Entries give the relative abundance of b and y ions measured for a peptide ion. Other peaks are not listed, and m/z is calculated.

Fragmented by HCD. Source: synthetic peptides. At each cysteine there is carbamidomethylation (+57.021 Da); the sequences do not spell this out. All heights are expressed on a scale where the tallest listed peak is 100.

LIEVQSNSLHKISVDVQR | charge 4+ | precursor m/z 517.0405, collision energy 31
175.119 14% (y1); 227.175 39% (b2); 303.178 9% (y2); 356.218 12% (b3); 361.209 2% (y9+++); 402.246 30% (y3); 408.732 2% (y7++); 472.780 11% (y8++); 517.273 80% (y4); 537.625 6% (y14+++)
541.309 29% (y9++); 570.648 9% (y15+++); 597.851 8% (y10++); 613.662 3% (y16+++); 616.341 19% (y5); 641.367 17% (y11++); 651.357 3% (y17+++); 698.389 25% (y12++); 703.373 66% (y6); 741.905 100% (y13++)
805.934 60% (y14++); 816.457 43% (y7); 855.468 24% (y15++); 919.990 8% (y16++); 944.552 21% (y8); 1081.611 10% (y9)

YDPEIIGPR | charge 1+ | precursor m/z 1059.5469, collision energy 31
329.193 1% (y3); 505.193 2% (b4); 555.361 7% (y5); 618.277 3% (b5); 731.361 1% (b6); 781.457 100% (y7)

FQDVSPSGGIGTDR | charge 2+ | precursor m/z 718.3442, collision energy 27
175.119 5% (y1); 276.134 40% (b2); 391.161 46% (b3); 430.217 3% (y9++); 448.215 7% (y4); 473.733 3% (y10++); 490.230 12% (b4); 561.299 2% (y5); 577.262 13% (b5); 618.321 3% (y6)
644.810 3% (y13++); 675.342 6% (y7); 762.374 5% (y8); 859.427 100% (y9); 946.459 84% (y10); 988.473 1% (b10); 1045.527 20% (y11); 1160.554 62% (y12); 1288.613 1% (y13)

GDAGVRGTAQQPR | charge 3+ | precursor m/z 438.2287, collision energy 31
173.056 17% (b2); 175.119 3% (y1); 244.093 3% (b3); 272.172 10% (y2); 400.230 8% (y3); 457.252 10% (y8++); 506.786 10% (y9++); 528.289 10% (y4); 535.297 78% (y10++); 570.815 100% (y11++)
599.326 3% (y5); 757.395 5% (y7)

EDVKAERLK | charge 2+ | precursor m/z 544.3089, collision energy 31
147.113 12% (y1); 245.077 27% (b2); 260.197 3% (y2); 344.145 6% (b3); 372.740 23% (y6++); 414.714 4% (b7++); 416.298 8% (y3); 422.274 100% (y7++); 471.256 18% (b8++); 472.240 2% (b4)
479.788 15% (y8++); 543.277 5% (b5); 545.341 16% (y4); 616.378 77% (y5); 672.320 2% (b6); 744.473 39% (y6); 828.421 3% (b7); 843.541 7% (y7); 941.505 6% (b8)

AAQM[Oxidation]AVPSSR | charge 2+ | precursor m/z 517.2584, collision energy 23
143.081 3% (b2); 271.140 7% (b3); 349.183 3% (y3); 418.175 8% (b4); 446.236 100% (y4); 481.740 4% (y9++); 489.213 8% (b5); 545.304 14% (y5); 588.281 32% (b6); 616.341 13% (y6)
763.377 16% (y7); 891.435 3% (y8)